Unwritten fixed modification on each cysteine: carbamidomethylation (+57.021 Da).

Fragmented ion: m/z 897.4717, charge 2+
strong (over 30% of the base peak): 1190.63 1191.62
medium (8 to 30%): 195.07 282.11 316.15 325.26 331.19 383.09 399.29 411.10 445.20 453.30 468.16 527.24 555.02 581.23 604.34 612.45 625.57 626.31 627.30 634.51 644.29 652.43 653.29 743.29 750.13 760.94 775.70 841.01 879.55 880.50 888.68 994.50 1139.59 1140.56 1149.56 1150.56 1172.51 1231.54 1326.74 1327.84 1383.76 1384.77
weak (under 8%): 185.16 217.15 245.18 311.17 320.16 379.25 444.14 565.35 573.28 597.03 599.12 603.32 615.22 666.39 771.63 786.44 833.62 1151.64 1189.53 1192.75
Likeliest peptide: ICHGK(+8.01)PVTQVTWHGR(+10.01), firm
Mods: a heavy SILAC label on K5 and a heavy SILAC label on R15
Calculated mass: 1792.9274 Da
Cleavages seen: 10 of 14
Protein match: Ribosome biogenesis protein BOP1 (BOP1, Q14137)
Residues: 531-545
Species: Homo sapiens
Precursor neutral mass: 1792.929 Da
Fragment assignments:
| m/z | ion |
|---|---|
| 185.16 | y1 |
| 379.25 | y3 |
| 383.09 | a3 |
| 411.10 | b3 |
| 468.16 | b4 |
| 565.35 | y4 |
| 604.34 | b5 |
| 666.39 | y5 |
| 760.94 | y13^2 |
| 841.01 | y14^2 |
| 888.68 | p-H2O^2 |
| 994.50 | y8 |
| 1190.63 | y10 |
| 1191.62 | y10 13C |
| 1326.74 | y11 |
| 1327.84 | y11 13C |
| 1383.76 | y12 |
| 1384.77 | y12 13C |

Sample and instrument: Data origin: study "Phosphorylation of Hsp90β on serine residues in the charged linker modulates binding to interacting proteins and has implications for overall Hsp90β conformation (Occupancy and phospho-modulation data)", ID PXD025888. Taxon: Homo sapiens. Instrument for these spectra: Orbitrap Fusion. Fragment tolerance: 0.5 m/z.